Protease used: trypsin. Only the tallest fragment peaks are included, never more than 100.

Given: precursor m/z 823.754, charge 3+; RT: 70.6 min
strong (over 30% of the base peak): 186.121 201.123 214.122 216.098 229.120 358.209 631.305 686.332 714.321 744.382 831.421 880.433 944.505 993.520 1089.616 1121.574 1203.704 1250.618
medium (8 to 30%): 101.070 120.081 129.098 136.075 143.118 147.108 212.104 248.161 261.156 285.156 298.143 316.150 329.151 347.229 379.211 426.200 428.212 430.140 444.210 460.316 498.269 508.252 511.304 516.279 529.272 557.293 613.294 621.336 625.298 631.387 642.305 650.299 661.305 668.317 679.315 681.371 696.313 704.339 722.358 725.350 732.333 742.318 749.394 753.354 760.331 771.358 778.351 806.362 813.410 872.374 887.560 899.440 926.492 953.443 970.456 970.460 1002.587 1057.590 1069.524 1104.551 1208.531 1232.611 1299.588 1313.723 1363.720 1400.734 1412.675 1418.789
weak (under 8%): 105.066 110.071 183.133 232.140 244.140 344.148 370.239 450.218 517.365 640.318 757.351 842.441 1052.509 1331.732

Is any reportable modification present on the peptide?
No, none.

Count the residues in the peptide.
Length: 23 residues.

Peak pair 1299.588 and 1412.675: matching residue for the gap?
Gap of 113.087 observed, consistent with residue mass 113.084 for leucine or isoleucine (L/I).

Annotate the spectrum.
261.156 (y2), 358.209 (y3), 516.279 (y5), 631.305 (y6), 316.150 (y6 2+), 744.382 (y7), 831.421 (y8), 944.505 (y9), 1057.590 (y10), 1400.734 (y13), 214.122 (b2), 329.151 (b3), 428.212 (b4), 529.272 (b5), 771.358 (b7), 899.440 (b8), 970.460 (b9), 1069.524 (b10), 1299.588 (b12), 1412.675 (b13), 498.269 (y5-H2O), 613.294 (y6-H2O), 813.410 (y8-H2O), 926.492 (y9-H2O), 625.298 (b6-H2O), 753.354 (b7-H2O), 953.443 (b9-NH3), 1052.509 (b10-NH3), 186.121 (a2), 344.148 (internal DDL), 101.070 (imm. Q)

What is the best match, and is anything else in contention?
NVDVTNQQAVDDLLLSLDGTPNK
Certainty: 0.99

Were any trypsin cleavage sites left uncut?
The peptide contains none.